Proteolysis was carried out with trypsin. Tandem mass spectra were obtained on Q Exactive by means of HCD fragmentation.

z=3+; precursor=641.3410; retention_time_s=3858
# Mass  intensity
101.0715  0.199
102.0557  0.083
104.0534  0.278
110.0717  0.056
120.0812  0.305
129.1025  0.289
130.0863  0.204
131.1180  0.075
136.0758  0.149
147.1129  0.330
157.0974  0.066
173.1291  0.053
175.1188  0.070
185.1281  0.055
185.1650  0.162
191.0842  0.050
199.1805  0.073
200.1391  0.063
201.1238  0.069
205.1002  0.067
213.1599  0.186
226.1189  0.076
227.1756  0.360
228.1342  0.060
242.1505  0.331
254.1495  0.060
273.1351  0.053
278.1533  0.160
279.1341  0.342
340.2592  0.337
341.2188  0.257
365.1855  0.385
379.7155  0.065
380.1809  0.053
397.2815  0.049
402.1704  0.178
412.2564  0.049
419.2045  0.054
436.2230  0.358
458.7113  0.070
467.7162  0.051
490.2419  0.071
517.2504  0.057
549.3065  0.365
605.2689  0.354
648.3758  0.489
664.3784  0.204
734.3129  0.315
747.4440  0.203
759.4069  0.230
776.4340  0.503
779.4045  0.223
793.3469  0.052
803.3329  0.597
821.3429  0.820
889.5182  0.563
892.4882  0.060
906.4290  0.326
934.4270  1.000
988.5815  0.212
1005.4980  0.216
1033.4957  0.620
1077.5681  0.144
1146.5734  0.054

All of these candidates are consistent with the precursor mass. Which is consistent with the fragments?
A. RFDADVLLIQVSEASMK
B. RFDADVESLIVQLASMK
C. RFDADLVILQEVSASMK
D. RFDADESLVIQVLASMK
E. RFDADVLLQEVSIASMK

D. Matching b and y ions: 8 for A, 14 for B, 8 for C, 19 for D and 9 for E.

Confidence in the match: secure, 99%
Peak annotations:
  101.07 imm Q
  102.06 imm E
  104.05 imm M
  120.08 imm F
  129.10 y(1)-H2O
  130.09 y(1)-NH3
  147.11 y(1)
  173.13 internal-SL-CO
  185.13 internal-LA
  185.17 internal-LV-CO
  200.14 internal-QV-CO
  201.12 internal-SL
  213.16 internal-LV
  228.13 internal-QV
  242.15 internal-IQ
  278.15 y(2)
  341.22 internal-VIQ
  365.19 y(3)
  379.72 y(7)-H2O++
  412.26 internal-QVLA
  419.20 b(3)
  436.22 y(4)
  458.71 b(8)-H2O++
  467.72 b(8)++
  490.24 b(4)
  517.25 b(9)++
  549.31 y(5)
  605.27 b(5)
  648.38 y(6)
  734.31 b(6)
  759.41 y(7)-NH3
  776.43 y(7)
  793.35 a(7)
  803.33 b(7)-H2O
  821.34 b(7)
  889.52 y(8)
  906.43 a(8)
  934.43 b(8)
  988.58 y(9)
  1005.50 a(9)
  1033.50 b(9)
  1146.57 b(10)
Probably mixed in: QSALNTMVNALDNYVIR, 3+, precursor 641.33. Ions: y(1) 175.12, y(5) 664.38, y(6) 779.40, y(7) 892.49, y(9) 1077.57